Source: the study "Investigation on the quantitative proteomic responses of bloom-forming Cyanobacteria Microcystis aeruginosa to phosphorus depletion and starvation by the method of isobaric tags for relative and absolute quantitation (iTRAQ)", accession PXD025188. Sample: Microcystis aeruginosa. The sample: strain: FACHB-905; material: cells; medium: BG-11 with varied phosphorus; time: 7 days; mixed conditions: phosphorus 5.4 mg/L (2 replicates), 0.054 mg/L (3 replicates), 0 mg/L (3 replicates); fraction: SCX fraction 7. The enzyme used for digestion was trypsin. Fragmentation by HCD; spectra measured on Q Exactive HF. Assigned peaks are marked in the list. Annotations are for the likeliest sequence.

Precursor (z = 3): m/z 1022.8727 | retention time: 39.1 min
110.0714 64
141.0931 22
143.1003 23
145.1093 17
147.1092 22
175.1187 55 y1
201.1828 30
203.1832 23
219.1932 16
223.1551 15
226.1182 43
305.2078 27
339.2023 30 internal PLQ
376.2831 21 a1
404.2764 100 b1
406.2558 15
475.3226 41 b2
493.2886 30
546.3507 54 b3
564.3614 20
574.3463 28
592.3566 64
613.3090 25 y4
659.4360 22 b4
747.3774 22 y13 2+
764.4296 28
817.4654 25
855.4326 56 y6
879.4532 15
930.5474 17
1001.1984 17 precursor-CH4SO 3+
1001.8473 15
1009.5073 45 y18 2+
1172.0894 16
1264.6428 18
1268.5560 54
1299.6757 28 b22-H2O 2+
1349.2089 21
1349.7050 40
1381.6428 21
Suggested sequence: [iTRAQ8plex]-VAAIM[Oxidation]LEPLQGEGGVRPGDIEYFQR selected as M+1
Est. probability: 90%
Alternatives: none found
Mods: an iTRAQ 8-plex tag on the N-terminus and oxidation on M5
Formula: C129[13C]7H217N36[15N]O41S
Calculated mass: 3064.5959 Da
Explained intensity: 41%
Backbone bonds with an ion: 9 of 24
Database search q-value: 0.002
Source protein: Acetylornithine aminotransferase (argD, B0JV60)
Observed mass: 3065.596 Da (M+1 peak)